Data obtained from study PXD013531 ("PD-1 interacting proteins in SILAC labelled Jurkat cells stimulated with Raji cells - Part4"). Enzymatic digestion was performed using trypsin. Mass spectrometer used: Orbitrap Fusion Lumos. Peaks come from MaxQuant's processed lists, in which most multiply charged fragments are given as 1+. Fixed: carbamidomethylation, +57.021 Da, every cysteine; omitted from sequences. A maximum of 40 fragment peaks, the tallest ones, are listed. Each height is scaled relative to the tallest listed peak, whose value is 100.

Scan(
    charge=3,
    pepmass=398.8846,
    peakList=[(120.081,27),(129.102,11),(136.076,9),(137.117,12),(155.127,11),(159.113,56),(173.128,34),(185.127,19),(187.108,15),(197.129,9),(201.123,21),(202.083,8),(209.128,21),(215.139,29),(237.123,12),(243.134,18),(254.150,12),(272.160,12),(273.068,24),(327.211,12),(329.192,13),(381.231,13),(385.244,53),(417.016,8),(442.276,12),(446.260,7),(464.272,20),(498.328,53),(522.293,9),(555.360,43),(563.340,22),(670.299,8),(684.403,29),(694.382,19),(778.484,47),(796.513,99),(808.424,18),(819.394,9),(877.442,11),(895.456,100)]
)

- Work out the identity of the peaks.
  y1 (155.127), y3 (327.211), y4 (464.272), y5 (563.340), y6 (694.382), y7 (808.424), y8 (895.456), b2 (201.123), y1-H2O (137.117), y4-H2O (446.260), y8-H2O (877.442), a2 (173.128)

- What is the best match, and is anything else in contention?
  LSVSNMVHTAK(+8), high, 99%

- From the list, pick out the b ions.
  b2.

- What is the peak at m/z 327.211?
  That's y3 at m/z 327.211, in other words the last 3 residues (TAK), charge 1+.